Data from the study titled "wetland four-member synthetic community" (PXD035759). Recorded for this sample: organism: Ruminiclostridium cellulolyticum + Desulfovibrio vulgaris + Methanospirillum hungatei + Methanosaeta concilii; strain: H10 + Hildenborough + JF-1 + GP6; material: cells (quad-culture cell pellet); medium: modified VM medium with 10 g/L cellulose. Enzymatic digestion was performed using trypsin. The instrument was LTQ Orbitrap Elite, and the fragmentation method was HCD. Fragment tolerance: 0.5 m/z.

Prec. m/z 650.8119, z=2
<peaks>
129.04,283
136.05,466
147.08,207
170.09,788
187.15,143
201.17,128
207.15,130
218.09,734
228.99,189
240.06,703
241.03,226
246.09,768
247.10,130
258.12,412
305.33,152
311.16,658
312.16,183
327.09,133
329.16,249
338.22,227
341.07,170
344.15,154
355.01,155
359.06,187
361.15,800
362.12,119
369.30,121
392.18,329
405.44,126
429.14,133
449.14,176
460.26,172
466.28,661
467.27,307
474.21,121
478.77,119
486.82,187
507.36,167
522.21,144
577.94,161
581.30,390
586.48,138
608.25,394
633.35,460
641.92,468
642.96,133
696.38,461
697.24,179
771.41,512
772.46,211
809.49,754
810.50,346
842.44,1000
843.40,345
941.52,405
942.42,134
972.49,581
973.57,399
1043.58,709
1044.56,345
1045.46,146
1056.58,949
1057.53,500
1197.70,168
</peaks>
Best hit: EQAYLDDYRK
Est. probability: 99%
PTMs: none
Protein match: Copper amine oxidase domain protein (Ccel_1942, B8I3E7)
Residues: 85-94
Stretches of unproven order: Y8-R9
Peaks accounted for:
<peaks>
129.04,283 y1-H2O+
136.05,466 immonium Y
147.08,207 y1+
170.09,788 ?
187.15,143 ?
201.17,128 ?
207.15,130 ?
218.09,734 ?
228.99,189 ?
240.06,703 b2-H2O+
241.03,226 ?
246.09,768 ?
247.10,130 ?
258.12,412 b2+
305.33,152 ?
311.16,658 b3-H2O+
312.16,183 ?
327.09,133 ?
329.16,249 b3+
338.22,227 ?
341.07,170 ?
344.15,154 ?
355.01,155 ?
359.06,187 ?
361.15,800 ?
362.12,119 ?
369.30,121 ?
392.18,329 ?
405.44,126 y6++
429.14,133 ?
449.14,176 ?
460.26,172 ?
466.28,661 y3+
467.27,307 ?
474.21,121 b4-H2O+
478.77,119 ?
486.82,187 y7++
507.36,167 ?
522.21,144 y8++
577.94,161 ?
581.30,390 y4+
586.48,138 y9++
608.25,394 ?
633.35,460 ?
641.92,468 parent-H2O++
642.96,133 ?
696.38,461 y5+
697.24,179 y5+ 13C
771.41,512 ?
772.46,211 ?
809.49,754 y6+
810.50,346 y6+ 13C
842.44,1000 ?
843.40,345 ?
941.52,405 ?
942.42,134 ?
972.49,581 y7+
973.57,399 y7+ 13C
1043.58,709 y8+
1044.56,345 y8+ 13C
1045.46,146 ?
1056.58,949 ?
1057.53,500 ?
1197.70,168 ?
</peaks>